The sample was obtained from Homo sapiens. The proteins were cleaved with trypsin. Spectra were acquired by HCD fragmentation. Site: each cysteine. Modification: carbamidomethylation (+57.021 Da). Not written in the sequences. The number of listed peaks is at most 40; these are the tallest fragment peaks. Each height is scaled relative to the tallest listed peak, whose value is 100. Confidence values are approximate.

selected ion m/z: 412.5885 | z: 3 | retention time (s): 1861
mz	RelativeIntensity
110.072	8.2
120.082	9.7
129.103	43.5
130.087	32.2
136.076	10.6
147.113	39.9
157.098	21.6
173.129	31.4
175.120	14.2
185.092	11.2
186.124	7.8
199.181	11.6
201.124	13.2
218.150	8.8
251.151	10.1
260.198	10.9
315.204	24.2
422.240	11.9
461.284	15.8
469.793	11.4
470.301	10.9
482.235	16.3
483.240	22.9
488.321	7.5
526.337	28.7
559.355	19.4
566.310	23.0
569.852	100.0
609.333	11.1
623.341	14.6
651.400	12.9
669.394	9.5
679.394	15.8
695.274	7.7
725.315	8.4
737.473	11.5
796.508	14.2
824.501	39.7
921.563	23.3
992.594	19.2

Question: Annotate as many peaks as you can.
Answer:
y1	147.113
y2	218.150
y3	315.204
y7	669.394
y9++	469.793
y10++	526.337
y11++	569.852
b2	185.092
b9	921.563
b9++	461.284
y1-H2O	129.103
y1-NH3	130.087
y2-NH3	201.124
a2	157.098

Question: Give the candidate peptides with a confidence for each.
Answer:
1) PSLLRPVSAPAK | 0.99

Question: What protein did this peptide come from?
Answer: Paired amphipathic helix protein Sin3b (SIN3B, O75182), residues 272 to 283.